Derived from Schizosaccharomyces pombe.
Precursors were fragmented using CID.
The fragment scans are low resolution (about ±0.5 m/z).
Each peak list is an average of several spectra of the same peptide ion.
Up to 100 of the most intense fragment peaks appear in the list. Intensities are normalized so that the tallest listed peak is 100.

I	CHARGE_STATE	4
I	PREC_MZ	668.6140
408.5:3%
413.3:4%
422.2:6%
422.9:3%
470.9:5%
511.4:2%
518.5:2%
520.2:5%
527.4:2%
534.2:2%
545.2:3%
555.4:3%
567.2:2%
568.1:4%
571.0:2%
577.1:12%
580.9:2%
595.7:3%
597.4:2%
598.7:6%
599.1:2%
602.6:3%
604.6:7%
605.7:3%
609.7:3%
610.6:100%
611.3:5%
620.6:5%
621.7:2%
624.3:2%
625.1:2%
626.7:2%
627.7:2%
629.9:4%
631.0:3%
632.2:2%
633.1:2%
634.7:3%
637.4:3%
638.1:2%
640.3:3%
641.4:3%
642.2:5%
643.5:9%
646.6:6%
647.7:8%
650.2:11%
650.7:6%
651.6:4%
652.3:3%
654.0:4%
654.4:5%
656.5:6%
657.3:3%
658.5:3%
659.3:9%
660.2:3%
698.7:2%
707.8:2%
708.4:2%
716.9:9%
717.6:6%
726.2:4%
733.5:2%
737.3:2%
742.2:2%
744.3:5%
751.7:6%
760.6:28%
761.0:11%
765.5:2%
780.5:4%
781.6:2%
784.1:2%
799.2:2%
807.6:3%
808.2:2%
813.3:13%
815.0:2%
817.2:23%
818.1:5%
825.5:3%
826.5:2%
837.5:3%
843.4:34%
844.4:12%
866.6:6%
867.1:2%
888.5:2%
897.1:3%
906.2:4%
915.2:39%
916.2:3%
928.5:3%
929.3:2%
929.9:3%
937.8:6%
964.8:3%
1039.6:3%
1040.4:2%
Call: SFSVHSVVPVLSSSFLTVKPAEEPK
Confidence in the match: firm
Elemental formula: C123H195N29O37
Monoisotopic mass: 2670.4269 Da
Matched intensity: 49%
Bond coverage: 6 of 24
Species: Schizosaccharomyces pombe
Order not fixed by the main ion series: S1-F2, S3-V7, P9-V10, S13-K25
Fragment ions: 610.6 is y_17+++, 915.2 is y_17++, 843.4 is b_8+, 760.6 is y_14++, 817.2 is y_15++, 813.3 is y_23+++, 577.1 is b_11++, 844.4 is b_8+ M+1, 716.9 is y_13++, 643.5 is y_18+++, 744.3 is b_7+, 1039.6 is b_10+, 1040.4 is b_10+ M+1